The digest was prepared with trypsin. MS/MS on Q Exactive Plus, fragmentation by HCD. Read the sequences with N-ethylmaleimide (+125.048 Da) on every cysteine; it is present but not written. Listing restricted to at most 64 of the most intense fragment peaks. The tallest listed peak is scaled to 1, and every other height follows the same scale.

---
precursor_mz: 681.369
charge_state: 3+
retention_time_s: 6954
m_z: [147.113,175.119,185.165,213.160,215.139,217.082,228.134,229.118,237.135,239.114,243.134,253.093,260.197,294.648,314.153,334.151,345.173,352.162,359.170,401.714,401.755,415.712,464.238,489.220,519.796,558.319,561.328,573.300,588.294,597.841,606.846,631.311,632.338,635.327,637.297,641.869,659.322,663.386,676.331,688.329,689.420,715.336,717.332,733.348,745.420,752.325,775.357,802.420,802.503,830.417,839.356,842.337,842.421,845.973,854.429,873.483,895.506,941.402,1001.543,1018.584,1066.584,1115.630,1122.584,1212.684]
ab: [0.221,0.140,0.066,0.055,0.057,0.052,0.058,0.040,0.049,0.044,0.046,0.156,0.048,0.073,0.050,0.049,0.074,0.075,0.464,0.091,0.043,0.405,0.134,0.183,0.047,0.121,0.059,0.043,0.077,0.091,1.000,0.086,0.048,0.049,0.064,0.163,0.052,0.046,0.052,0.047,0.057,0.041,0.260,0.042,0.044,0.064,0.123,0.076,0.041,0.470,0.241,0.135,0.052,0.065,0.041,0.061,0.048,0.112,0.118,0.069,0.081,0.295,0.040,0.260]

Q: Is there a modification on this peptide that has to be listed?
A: No modification to report.

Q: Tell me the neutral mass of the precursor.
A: 2041.085 Da, the result of (m/z minus 1.00728) times 3.

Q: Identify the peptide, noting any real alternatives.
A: HDVHVELPPSELKSDVIK
ID confidence: 99%

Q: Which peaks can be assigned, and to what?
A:
147.113 → y1
260.197 → y2
561.328 → y5
689.420 → y6
802.503 → y7
401.755 → y7++
1018.584 → y9
1115.630 → y10
558.319 → y10++
1212.684 → y11
606.846 → y11++
663.386 → y12++
845.973 → y15++
895.506 → y16++
253.093 → b2
352.162 → b3
489.220 → b4
588.294 → b5
294.648 → b5++
717.332 → b6
359.170 → b6++
830.417 → b7
415.712 → b7++
464.238 → b8++
842.421 → b15++
1001.543 → y9-NH3
597.841 → y11-H2O++
334.151 → b3-H2O
802.420 → a7
185.165 → int. VI-CO
213.160 → int. VI
215.139 → int. EL-CO
217.082 → int. SE
229.118 → int. VE
237.135 → int. VH
243.134 → int. EL

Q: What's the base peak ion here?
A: mz=606.846; ion=y11++; description=the last 11 residues (PPSELKSDVIK), charge 2+